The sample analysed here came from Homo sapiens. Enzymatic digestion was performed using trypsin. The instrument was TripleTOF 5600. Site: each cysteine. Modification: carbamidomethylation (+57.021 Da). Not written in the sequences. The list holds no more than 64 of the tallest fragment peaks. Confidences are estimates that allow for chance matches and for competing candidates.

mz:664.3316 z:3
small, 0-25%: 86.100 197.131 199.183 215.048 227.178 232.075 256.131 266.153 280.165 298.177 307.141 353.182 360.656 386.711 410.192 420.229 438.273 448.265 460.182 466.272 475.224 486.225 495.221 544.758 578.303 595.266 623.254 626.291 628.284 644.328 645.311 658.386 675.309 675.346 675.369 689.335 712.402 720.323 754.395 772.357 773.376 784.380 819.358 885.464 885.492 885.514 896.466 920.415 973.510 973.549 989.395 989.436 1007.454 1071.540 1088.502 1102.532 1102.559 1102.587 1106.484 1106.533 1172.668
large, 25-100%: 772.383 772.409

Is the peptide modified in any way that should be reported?
None to report.

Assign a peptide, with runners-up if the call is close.
* ACLDYPVTSVLPPASLCK (confident)

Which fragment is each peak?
{"197.131": "int. PV", "232.075": "b2", "256.131": "int. PAS", "280.165": "int. PVT-H2O", "298.177": "int. PVT", "307.141": "y2", "353.182": "int. PPAS", "386.711": "y7^2", "420.229": "y3", "460.182": "b4", "475.224": "int. DYPV", "578.303": "y5", "623.254": "b5", "675.346": "y6", "754.395": "y7-H2O", "772.409": "y7", "819.358": "b7", "885.492": "y8", "920.415": "b8", "989.436": "b9-H2O", "1007.454": "b9", "1088.502": "b10-H2O", "1106.533": "b10"}

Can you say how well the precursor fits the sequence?
The calculated value is m/z 664.3374, and the resulting error is -8.7 ppm.

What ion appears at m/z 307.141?
The ion observed at m/z 307.141 is y2. It represents the last 2 residues (CK), charge 1+.

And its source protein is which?
Pituitary tumor-transforming gene 1 protein-interacting protein (PTTG1IP, P53801), residues 65 to 82.

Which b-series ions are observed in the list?
b2, b4, b5, b7, b8, b9 and b10.